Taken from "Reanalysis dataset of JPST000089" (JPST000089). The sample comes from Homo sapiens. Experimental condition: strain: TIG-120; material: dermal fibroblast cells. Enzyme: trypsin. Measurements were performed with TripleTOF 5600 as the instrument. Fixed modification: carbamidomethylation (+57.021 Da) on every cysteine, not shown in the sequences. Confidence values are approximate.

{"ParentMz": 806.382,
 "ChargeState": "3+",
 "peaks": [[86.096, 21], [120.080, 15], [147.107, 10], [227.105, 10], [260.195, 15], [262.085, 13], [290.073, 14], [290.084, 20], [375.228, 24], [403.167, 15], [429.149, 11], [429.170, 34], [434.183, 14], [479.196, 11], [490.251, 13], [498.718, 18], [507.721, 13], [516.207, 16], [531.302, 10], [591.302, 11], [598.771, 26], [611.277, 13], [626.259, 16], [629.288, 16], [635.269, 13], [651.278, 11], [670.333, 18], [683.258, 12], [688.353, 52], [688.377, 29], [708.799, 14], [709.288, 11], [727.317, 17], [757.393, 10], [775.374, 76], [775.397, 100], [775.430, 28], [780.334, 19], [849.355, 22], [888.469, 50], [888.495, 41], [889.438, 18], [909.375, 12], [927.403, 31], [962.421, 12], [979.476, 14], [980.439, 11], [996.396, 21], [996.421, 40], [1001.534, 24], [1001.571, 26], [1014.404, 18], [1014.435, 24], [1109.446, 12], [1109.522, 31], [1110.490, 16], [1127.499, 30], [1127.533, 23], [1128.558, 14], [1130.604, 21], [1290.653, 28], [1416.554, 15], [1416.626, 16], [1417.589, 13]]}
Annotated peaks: imm. L/I = 86.096, imm. F = 120.080, y_2 = 260.195, y_3 = 375.228, int. ICE = 403.167, y_4 = 490.251, b_9(2+) = 507.721, y_5 = 591.302, b_5 = 626.259, b_11-18(2+) = 635.269, int. PEDHTA = 651.278, y_6-18 = 670.333, y_6 = 688.353, b_12(2+) = 708.799, b_6-18 = 709.288, b_6 = 727.317, y_7 = 775.374, b_7-18 = 780.334, y_8 = 888.469, b_8-18 = 909.375, b_9-18 = 996.396, y_9 = 1001.534, b_9 = 1014.404, b_10 = 1127.499, y_10 = 1130.604, b_12 = 1416.554
Peptide: FPEDHTAESICELLSPTDDLK
Estimated probability: 99%
Modifications: only the fixed ones | Theoretical neutral mass: 2416.1104 Da | Matched intensity: 41% | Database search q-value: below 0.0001 | Protein: Reversion-inducing cysteine-rich protein with Kazal motifs (RECK, O95980) | Protein positions: 449-469 | Taxon: Homo sapiens | Residues whose order the peaks leave open: F1-H5, A7-S9, L20-K21